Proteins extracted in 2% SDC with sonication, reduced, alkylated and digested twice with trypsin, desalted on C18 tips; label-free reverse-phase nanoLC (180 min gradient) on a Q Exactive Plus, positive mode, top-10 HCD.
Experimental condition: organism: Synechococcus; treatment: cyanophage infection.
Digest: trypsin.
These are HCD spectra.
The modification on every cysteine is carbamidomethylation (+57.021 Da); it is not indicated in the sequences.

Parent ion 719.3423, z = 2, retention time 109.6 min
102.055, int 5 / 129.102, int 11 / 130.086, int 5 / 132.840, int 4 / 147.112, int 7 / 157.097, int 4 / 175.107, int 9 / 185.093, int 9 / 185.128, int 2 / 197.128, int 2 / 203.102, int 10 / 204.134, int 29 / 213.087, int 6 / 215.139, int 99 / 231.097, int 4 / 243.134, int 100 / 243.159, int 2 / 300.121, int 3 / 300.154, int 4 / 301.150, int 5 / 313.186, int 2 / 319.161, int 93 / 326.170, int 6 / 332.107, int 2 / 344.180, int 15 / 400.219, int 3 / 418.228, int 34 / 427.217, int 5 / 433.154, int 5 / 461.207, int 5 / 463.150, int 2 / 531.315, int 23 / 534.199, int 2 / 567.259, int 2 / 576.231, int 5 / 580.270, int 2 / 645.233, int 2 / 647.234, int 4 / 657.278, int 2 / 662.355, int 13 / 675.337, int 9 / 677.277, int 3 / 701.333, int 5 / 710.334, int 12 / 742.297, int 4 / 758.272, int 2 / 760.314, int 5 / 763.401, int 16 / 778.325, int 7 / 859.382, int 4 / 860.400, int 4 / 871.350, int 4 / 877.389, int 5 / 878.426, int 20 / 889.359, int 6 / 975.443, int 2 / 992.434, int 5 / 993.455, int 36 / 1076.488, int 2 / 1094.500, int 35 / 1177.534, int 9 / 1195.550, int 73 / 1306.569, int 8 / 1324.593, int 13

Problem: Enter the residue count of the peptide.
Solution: 13 residues.

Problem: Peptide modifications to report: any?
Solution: Yes, as follows: deamidation on N11.

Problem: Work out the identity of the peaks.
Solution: 147.112 is y_1, 204.134 is y_2, 319.161 is y_3, 418.228 is y_4, 531.315 is y_5, 662.355 is y_6, 763.401 is y_7, 878.426 is y_8, 993.455 is y_9, 1094.500 is y_10, 1195.550 is y_11, 1324.593 is y_12, 243.134 is b_2, 344.180 is b_3, 129.102 is y_1-H2O, 130.086 is y_1-NH3, 301.150 is y_3-H2O, 400.219 is y_4-H2O, 975.443 is y_9-H2O, 1076.488 is y_10-H2O, 1177.534 is y_11-H2O, 326.170 is b_3-H2O, 427.217 is b_4-H2O, 657.278 is b_6-H2O, 889.359 is b_8-H2O, 215.139 is a_2, 710.334 is parent-H2O++, 175.107 is internal-TT-CO, 185.093 is internal-TT-H2O, 203.102 is internal-TT, 213.087 is internal-ET-H2O, 231.097 is internal-ET, 332.107 is internal-TDD, 433.154 is internal-TTDD, 461.207 is internal-DTML, 463.150 is internal-DDTM, 102.055 is immonium E

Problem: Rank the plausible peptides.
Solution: {"IETTDDTMLVN[Deamidated]GK": "99%"}

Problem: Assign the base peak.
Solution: m/z 243.134 is assigned as b_2, that is, the first 2 residues (IE), charge 1+.

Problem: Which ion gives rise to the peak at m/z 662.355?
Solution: You are looking at y_6 at m/z 662.355, which corresponds to the last 6 residues (MLVNGK), charge 1+.

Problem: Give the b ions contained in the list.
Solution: b2 and b3.

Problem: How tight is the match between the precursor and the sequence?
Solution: Taking 719.3425 as the calculated m/z, the error equals -0.3 ppm.